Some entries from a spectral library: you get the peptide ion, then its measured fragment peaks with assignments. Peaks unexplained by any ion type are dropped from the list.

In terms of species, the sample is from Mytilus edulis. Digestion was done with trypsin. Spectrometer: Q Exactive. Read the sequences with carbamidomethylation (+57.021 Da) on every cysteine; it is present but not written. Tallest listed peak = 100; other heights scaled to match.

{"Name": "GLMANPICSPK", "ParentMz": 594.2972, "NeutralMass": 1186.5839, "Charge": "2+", "mz_values": [84.081,86.096,104.053,129.102,130.085,143.117,147.112,171.112,175.090,183.148,203.084,211.143,244.165,302.152,325.187,371.173,458.208,491.225,701.362,815.407,886.445,1017.480], "intensity_values": [50,100,76,58,18,43,25,28,12,30,13,17,21,20,11,17,12,26,94,42,38,16], "annotation": ["imm(K-NH3)","imm(L/I)","imm(M)","y1-H2O","y1-NH3","a2","y1","b2","int MA-CO","int PI-CO","int MA","int PI","y2","b3","int NPI","int PIC","int PICS","y4","y6","y7","y8","y9"]}
Confidence in the match: 99%

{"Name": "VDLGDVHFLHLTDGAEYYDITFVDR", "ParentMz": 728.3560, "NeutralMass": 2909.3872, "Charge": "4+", "mz_values": [215.102,273.119,279.097,290.145,389.213,500.234,536.282,567.289,637.329,731.870,736.360,750.415,760.379,795.899,847.432,860.419,865.440,883.430,941.949,996.514,1028.503,1080.994,1133.572,1246.650], "intensity_values": [7,7,7,7,21,6,53,5,100,6,9,31,19,21,6,37,46,6,9,11,12,7,10,7], "annotation": ["b2","y2-NH3","int YD","y2","y3","b5","y4","b10^2+","y5","b13^2+","b7","y6","b14^2+","b15^2+","y7-H2O","b16^2+","y7","b8","b17^2+","b9","y8","b19^2+","b10","b11"]}
Confidence in the match: 99%